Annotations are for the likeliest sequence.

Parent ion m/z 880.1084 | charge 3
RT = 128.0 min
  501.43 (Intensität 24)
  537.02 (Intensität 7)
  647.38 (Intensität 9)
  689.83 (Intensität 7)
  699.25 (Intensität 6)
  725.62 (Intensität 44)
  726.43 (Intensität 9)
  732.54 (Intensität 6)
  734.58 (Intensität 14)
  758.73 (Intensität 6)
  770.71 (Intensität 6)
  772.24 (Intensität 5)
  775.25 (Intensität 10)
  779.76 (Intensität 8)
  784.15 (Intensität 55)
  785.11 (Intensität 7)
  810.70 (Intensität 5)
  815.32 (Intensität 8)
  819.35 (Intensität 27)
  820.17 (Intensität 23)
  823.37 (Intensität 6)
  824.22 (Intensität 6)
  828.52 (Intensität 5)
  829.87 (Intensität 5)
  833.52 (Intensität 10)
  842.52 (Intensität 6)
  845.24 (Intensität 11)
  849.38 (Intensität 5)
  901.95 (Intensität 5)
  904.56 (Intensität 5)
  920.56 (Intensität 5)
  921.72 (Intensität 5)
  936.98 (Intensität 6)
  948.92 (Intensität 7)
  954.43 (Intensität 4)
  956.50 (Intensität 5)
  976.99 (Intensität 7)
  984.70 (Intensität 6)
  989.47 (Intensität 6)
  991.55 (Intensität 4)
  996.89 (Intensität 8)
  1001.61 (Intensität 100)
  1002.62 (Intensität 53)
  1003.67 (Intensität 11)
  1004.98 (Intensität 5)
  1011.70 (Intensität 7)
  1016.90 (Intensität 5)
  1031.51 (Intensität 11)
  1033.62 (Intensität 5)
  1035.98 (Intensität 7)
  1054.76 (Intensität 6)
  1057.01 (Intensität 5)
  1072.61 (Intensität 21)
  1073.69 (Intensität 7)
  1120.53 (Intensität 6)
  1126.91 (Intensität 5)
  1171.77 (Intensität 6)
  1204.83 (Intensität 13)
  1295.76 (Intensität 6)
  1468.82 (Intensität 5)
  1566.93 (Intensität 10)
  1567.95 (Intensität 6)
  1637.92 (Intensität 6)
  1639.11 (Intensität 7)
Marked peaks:
732.54,y7
833.52,y8 +T
904.56,y9 +A
1001.61,y10 +P
501.43,y10²⁺
1072.61,y11 +A
537.02,y11²⁺
1171.77,y12 +V
647.38,b6
1295.76,b12
1566.93,b15 +TAV
784.15,b15²⁺
1637.92,b16 +A
819.35,b16²⁺
1011.70,b20²⁺
725.62,b14-H2O²⁺
775.25,b15-H2O²⁺
734.58,b14²⁺ or b7
1002.62,y10 iso1
1073.69,y11 iso1
1567.95,b15 iso1
Assignment: ALYDALSEFADVTAVAPATDQSAVGR
Confidence: 90%
PTMs: none
Theoretical neutral mass: 2637.2922 Da
Precursor mass error: +4.2 ppm
Cleavages seen: 9 of 25
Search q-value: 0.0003
From protein: 5'-nucleotidase SurE (surE1, D4GXG7)
Position in protein: 21-46
Observed mass: 2637.303 Da
Residues the ladder does not order: A1-L6, S7-V12, T13-A14, Q21-R26

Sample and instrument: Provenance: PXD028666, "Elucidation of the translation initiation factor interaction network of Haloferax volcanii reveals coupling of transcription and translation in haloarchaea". Organism: Haloferax volcanii. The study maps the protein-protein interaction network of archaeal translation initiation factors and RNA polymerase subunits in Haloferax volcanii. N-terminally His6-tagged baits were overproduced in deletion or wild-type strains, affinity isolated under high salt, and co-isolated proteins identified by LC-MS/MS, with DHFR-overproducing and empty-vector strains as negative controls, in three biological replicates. Nickel-chelating Sepharose affinity eluates dialyzed, trypsin digested, C18 desalted; nanoLC on 50 cm C18 column, Orbitrap Velos Pro, data-dependent CID or HCD MS/MS; Proteome Discoverer SEQUEST search. The sample: material: cytoplasmic extract, nickel affinity eluate; extract: His6-tag co-affinity isolation, tryptic digest. Digest: trypsin. Note that the data were acquired on LTQ Orbitrap Velos with CID fragmentation. Expect fragment mass errors of up to 0.5 m/z.